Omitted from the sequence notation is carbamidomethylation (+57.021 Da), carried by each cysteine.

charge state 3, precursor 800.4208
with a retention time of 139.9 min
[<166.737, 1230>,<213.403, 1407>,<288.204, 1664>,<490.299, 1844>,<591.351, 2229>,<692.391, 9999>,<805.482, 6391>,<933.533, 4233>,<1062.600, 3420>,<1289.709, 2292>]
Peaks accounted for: y2 at 288.204, y4 at 490.299, y5 at 591.351, y6 at 692.391, y7 at 805.482, y8 at 933.533, y9 at 1062.600, y12 at 1289.709
Possible sequences: {"AATYEIANYLGAVEQLTTTTLR": "very likely"}
Modified residues: none | Calculated monoisotopic mass: 2398.2380 Da | Explained intensity: 92% | Cleavages seen: 8 of 21 | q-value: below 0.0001 | Neutral mass: 2398.241 Da

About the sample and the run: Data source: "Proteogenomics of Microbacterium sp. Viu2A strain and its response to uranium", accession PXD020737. Sample species: Microbacterium sp. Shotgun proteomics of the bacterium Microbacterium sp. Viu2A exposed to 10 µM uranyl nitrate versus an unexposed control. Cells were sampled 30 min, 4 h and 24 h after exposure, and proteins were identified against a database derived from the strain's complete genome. The protease used was trypsin. Measurements were performed with Q Exactive HF as the instrument.